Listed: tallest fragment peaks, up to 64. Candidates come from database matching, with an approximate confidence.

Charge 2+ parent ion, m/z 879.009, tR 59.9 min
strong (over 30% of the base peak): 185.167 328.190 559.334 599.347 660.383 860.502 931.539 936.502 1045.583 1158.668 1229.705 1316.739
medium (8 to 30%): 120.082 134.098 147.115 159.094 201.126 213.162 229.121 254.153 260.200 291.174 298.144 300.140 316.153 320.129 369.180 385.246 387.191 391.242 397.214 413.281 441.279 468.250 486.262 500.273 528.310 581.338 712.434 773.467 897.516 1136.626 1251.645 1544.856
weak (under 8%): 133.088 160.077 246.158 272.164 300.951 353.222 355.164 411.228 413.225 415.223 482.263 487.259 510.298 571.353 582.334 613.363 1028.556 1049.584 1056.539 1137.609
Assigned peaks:
147.115	y1
185.167	a2
201.126	internal-LS
213.162	b2
229.121	internal-DL
254.153	internal-LSA-H2O
260.200	y2
272.164	internal-LSA
298.144	internal-DLS-H2O
300.140	internal-PAM
316.153	internal-DLS
328.190	b3
387.191	internal-DLSA
391.242	y3
413.225	internal-PAMI
413.281	a4
415.223	internal-VDLS
441.279	b4
510.298	b5-H2O
528.310	b5
559.334	y5
571.353	a6
581.338	b6-H2O
599.347	b6
660.383	y6
712.434	b7
773.467	y7
860.502	y8
897.516	b9
931.539	y9
1028.556	y10-NH3
1045.583	y10
1158.668	y11
1229.705	y12
1316.739	y13
1544.856	y15
Call: IVDLSAINASLTPAMIK
Conf.: 99%
Other contenders: none
Explained intensity: 74% | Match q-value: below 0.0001 | From protein: Arginine--tRNA ligase (argS, A0ABS7V4N9) | Location: 284-300 | Organism: Leuconostoc gelidum | Measured neutral mass: 1756.003 Da | Residues whose order the peaks leave open: I1-V2, P13-A14
Probable second peptide in the scan: DGFWDSLGSQAAYIAR (2+, m/z 878.93): y2 246.158, b3 320.129, y9 936.502, y10 1049.584, y11 1136.626, y12 1251.645

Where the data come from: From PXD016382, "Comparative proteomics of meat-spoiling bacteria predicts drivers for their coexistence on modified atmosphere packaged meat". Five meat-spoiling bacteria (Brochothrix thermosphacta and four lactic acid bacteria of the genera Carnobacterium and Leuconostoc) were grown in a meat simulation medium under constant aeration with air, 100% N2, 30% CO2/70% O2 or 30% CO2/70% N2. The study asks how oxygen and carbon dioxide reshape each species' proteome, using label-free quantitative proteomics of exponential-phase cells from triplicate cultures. Sample conditions: material: bacterial cells; medium: meat simulation medium; time: exponential growth phase. Protease for the digest: trypsin. Data were collected with HCD fragmentation on Q Exactive HF-X.